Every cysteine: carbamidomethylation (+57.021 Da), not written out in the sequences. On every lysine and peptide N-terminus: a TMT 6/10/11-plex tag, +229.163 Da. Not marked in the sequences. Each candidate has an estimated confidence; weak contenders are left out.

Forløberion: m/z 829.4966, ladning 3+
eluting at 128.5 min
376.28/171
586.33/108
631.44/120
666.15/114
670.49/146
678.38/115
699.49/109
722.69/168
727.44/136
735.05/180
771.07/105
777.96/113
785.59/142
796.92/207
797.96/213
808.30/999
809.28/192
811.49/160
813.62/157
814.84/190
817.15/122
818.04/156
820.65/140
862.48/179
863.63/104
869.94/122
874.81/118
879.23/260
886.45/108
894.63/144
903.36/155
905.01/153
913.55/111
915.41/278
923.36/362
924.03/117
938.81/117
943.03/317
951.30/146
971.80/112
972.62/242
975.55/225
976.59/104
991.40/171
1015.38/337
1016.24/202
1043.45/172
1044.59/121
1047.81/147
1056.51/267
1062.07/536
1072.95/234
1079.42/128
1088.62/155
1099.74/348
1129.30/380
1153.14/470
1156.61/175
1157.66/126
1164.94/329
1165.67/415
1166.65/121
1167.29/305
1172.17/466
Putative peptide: INEINTEINQLIEKK
Probability correct: 0.99
Error: -1.8 ppm; Protein match: Intraflagellar transport protein 81 homolog (IFT81, Q8WYA0); Protein's organism: Homo sapiens; Precursor neutral mass: 2485.468 Da; Residues whose order the peaks leave open: N5-E7, N9-Q10, E13-K14
Peak labels: y13++ at 1015.38, b14++ at 1056.51, y14++ at 1072.95, y4+ at 975.55, y3+ at 862.48, b8+ at 1156.61, b7+ at 1043.45, y1+ at 376.28, y8++ at 722.69, y5+ at 1088.62, y12++ at 951.30, y11++ at 894.63, b8+ iso1 at 1157.66, b7+ iso1 at 1044.59, y7++ at 666.15, b4+ at 699.49, b3+ at 586.33, y3+ iso1 at 863.63, y4+ iso1 at 976.59

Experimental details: Sample origin: Homo sapiens. Sample details: fraction: 17. Digestion enzyme: trypsin. Acquisition: CID on Orbitrap Fusion Lumos. Fragment m/z values are accurate only to about 0.5.